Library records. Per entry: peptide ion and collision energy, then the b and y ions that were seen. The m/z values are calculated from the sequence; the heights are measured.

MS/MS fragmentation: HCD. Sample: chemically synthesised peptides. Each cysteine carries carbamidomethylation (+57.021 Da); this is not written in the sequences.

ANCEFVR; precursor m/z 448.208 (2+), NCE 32
175.119 (67.8) [y1]
186.087 (31.0) [b2]
274.187 (24.5) [y2]
346.118 (5.6) [b3]
355.668 (9.4) [y5 2+]
412.690 (1.2) [y6 2+]
421.256 (91.0) [y3]
550.298 (57.6) [y4]
710.329 (100.0) [y5]
721.297 (0.6) [b6]
824.372 (9.5) [y6]

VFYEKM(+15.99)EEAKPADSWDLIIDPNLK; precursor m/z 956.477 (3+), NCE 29
147.113 (7.5) [y1]
247.144 (24.5) [b2]
260.197 (7.1) [y2]
374.240 (5.1) [y3]
410.207 (8.6) [b3]
471.293 (100.0) [y4]
586.320 (17.3) [y5]
699.404 (15.4) [y6]
798.917 (3.6) [y14 2+]
812.488 (14.0) [y7]
914.417 (4.3) [b15 2+]
925.572 (12.8) [y8]
971.930 (5.7) [b16 2+]
1040.599 (11.9) [y9]
1143.503 (6.1) [b9]
1271.598 (4.9) [b10]
1596.827 (8.6) [y14]

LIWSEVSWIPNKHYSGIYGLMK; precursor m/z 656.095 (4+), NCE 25
147.113 (6.2) [y1]
227.175 (30.7) [b2]
413.255 (2.2) [b3]
503.262 (4.8) [y13 3+]
584.795 (2.1) [y10 2+]
585.307 (1.8) [b14 3+]
611.322 (5.0) [y5]
614.318 (3.1) [b15 3+]
629.329 (4.9) [b5]
631.994 (4.3) [y16 3+]
665.017 (3.9) [y17 3+]
708.031 (3.9) [y18 3+]
737.042 (17.2) [y19 3+]
754.390 (32.7) [y13 2+]
799.068 (100.0) [y20 3+]
810.932 (7.6) [y14 2+]
836.763 (6.2) [y21 3+]
868.460 (6.2) [y8]
903.972 (3.7) [y15 2+]
947.488 (12.5) [y16 2+]
997.022 (2.9) [y17 2+]
1061.543 (3.6) [y18 2+]
1105.059 (3.8) [y19 2+]

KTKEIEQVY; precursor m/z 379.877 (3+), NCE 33
182.081 (100.0) [y1]
230.150 (7.4) [b2]
281.150 (1.8) [y2]
300.689 (1.5) [b5 2+]
358.245 (4.2) [b3]
365.211 (10.4) [b6 2+]
429.240 (4.3) [b7 2+]
487.287 (6.0) [b4]
600.372 (9.9) [b5]
729.414 (12.5) [b6]
857.473 (13.8) [b7]

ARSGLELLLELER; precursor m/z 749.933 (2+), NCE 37
175.119 (100.0) [y1]
228.146 (18.2) [b2]
304.162 (6.9) [y2]
315.178 (5.9) [b3]
364.208 (6.6) [b7 2+]
417.246 (43.6) [y3]
420.751 (11.8) [b8 2+]
477.293 (5.7) [b9 2+]
485.283 (6.6) [b5]
541.814 (4.1) [b10 2+]
546.288 (14.3) [y4]
614.326 (32.3) [b6]
659.372 (29.1) [y5]
714.414 (8.6) [y12 2+]
727.410 (32.9) [b7]
772.456 (30.7) [y6]
840.494 (47.8) [b8]
885.540 (49.5) [y7]
953.578 (22.6) [b9]
1014.583 (37.2) [y8]
1082.620 (54.1) [b10]
1127.667 (9.8) [y9]
1184.688 (23.1) [y10]
1195.704 (8.8) [b11]
1271.721 (59.4) [y11]
1324.747 (23.3) [b12]

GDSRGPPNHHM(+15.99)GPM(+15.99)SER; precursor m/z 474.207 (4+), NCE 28
173.056 (10.8) [b2]
175.119 (18.1) [y1]
196.100 (1.3) [y3 2+]
237.109 (7.2) [b5 2+]
285.635 (49.2) [b6 2+]
304.162 (13.4) [y2]
318.145 (42.3) [y5 2+]
334.162 (14.5) [b7 2+]
346.655 (13.1) [y6 2+]
352.497 (1.6) [b10 3+]
371.824 (8.7) [y9 3+]
391.194 (100.0) [y3]
401.509 (12.4) [b11 3+]
416.189 (10.7) [b4]
420.173 (14.2) [y7 2+]
420.516 (48.0) [b12 3+]
452.867 (12.4) [b13 3+]
459.712 (9.2) [b9 2+]
473.210 (69.6) [b5]
488.702 (20.0) [y8 2+]
493.547 (2.8) [y13 3+]
501.879 (20.9) [b14 3+]
528.242 (34.7) [b10 2+]
538.229 (27.7) [y4]
545.581 (1.9) [y14 3+]
557.232 (27.2) [y9 2+]
570.263 (9.8) [b6]
574.591 (26.2) [y15 3+]
601.760 (15.6) [b11 2+]
612.934 (10.8) [y16 3+]
614.253 (18.8) [y10 2+]
630.270 (73.8) [b12 2+]
635.282 (17.8) [y5]
662.780 (43.8) [y11 2+]
692.303 (15.3) [y6]
781.359 (12.8) [b8]
839.339 (5.3) [y7]
918.418 (11.6) [b9]
976.398 (4.3) [y8]

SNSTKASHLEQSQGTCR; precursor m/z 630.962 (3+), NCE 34
202.082 (64.5) [b2]
407.196 (52.9) [b8 2+]
463.738 (27.4) [b9 2+]
493.219 (52.2) [y4]
528.259 (61.6) [b10 2+]
592.289 (40.6) [b11 2+]
621.277 (31.5) [y5]
687.315 (28.9) [y12 2+]
708.309 (100.0) [y6]
751.362 (28.9) [y13 2+]
801.886 (57.7) [y14 2+]
813.385 (45.6) [b8]
836.368 (90.2) [y7]
845.402 (59.8) [y15 2+]
965.411 (83.0) [y8]
1078.495 (37.2) [y9]

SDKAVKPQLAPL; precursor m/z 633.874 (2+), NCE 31
132.102 (0.7) [y1]
203.066 (1.6) [b2]
229.155 (100.0) [y2]
300.192 (6.0) [y3]
331.161 (3.1) [b3]
402.198 (10.3) [b4]
427.740 (0.3) [b8 2+]
484.282 (1.2) [b9 2+]
501.267 (15.0) [b5]
519.801 (4.4) [b10 2+]
532.845 (1.4) [y10 2+]
568.327 (1.3) [b11 2+]
590.358 (0.2) [y11 2+]
629.362 (4.7) [b6]
638.387 (3.6) [y6]
726.414 (0.9) [b7]
766.482 (4.3) [y7]
854.473 (1.4) [b8]
865.551 (2.5) [y8]
936.588 (3.4) [y9]
967.557 (4.4) [b9]
1038.594 (33.1) [b10]
1064.683 (0.3) [y10]

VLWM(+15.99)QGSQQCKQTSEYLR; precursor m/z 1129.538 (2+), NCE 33
175.119 (45.3) [y1]
213.160 (11.1) [b2]
288.203 (22.7) [y2]
399.239 (41.9) [b3]
451.266 (46.6) [y3]
546.274 (25.4) [b4]
580.309 (18.9) [y4]
667.341 (54.2) [y5]
768.389 (76.9) [y6]
792.875 (21.2) [y13 2+]
856.905 (31.6) [y14 2+]
896.447 (76.0) [y7]
930.422 (49.2) [y15 2+]
1023.462 (100.0) [y16 2+]
1024.542 (41.8) [y8]
1080.004 (26.0) [y17 2+]
1184.573 (57.5) [y9]
1312.631 (52.6) [y10]
1440.690 (12.1) [y11]
1490.688 (7.5) [b12]
1527.722 (37.3) [y12]
1584.744 (58.0) [y13]
1712.802 (13.1) [y14]

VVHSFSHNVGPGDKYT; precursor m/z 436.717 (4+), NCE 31
120.066 (16.1) [y1]
199.144 (7.4) [b2]
263.629 (0.6) [y4 2+]
303.484 (12.4) [b8 3+]
336.203 (14.4) [b3]
336.507 (1.6) [b9 3+]
340.666 (29.2) [y6 2+]
355.514 (2.0) [b10 3+]
369.177 (1.7) [y7 2+]
392.188 (1.3) [y11 3+]
397.701 (27.9) [b7 2+]
411.224 (9.7) [y3]
423.235 (3.1) [b4]
454.722 (100.0) [b8 2+]
470.221 (1.4) [y13 3+]
504.257 (20.5) [b9 2+]
515.908 (1.5) [y14 3+]
526.251 (10.1) [y4]
532.767 (60.5) [b10 2+]
544.262 (3.0) [y10 2+]
548.930 (1.2) [y15 3+]
570.303 (1.6) [b5]
583.272 (34.2) [y5]
609.804 (0.8) [b12 2+]
657.336 (4.3) [b6]
667.318 (1.5) [b13 2+]
680.325 (14.0) [y6]
704.828 (1.4) [y13 2+]
737.346 (6.3) [y7]
794.394 (4.1) [b7]
908.437 (2.3) [b8]

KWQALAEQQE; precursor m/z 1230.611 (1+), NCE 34
148.060 (7.1) [y1]
276.119 (20.5) [y2]
315.182 (24.3) [b2]
404.178 (13.3) [y3]
443.240 (49.0) [b3]
514.277 (67.8) [b4]
533.220 (4.7) [y4]
604.257 (6.5) [y5]
627.361 (100.0) [b5]
698.398 (77.7) [b6]
717.341 (8.2) [y6]
788.378 (6.7) [y7]
827.441 (65.6) [b7]
916.437 (5.1) [y8]
955.500 (38.5) [b8]
1083.558 (19.0) [b9]
1102.516 (2.9) [y9]

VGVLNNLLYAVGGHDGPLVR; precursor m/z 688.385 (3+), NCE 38
157.097 (17.5) [b2]
175.119 (67.4) [y1]
397.219 (14.2) [y7 2+]
454.241 (28.1) [y9 2+]
503.775 (13.0) [y10 2+]
539.294 (24.8) [y11 2+]
541.346 (100.0) [y5]
620.825 (19.5) [y12 2+]
656.373 (26.6) [y6]
677.367 (25.5) [y13 2+]
850.453 (26.9) [y8]
907.474 (85.0) [y9]
1006.543 (46.5) [y10]
1077.580 (53.7) [y11]
1240.643 (48.9) [y12]
1353.727 (14.1) [y13]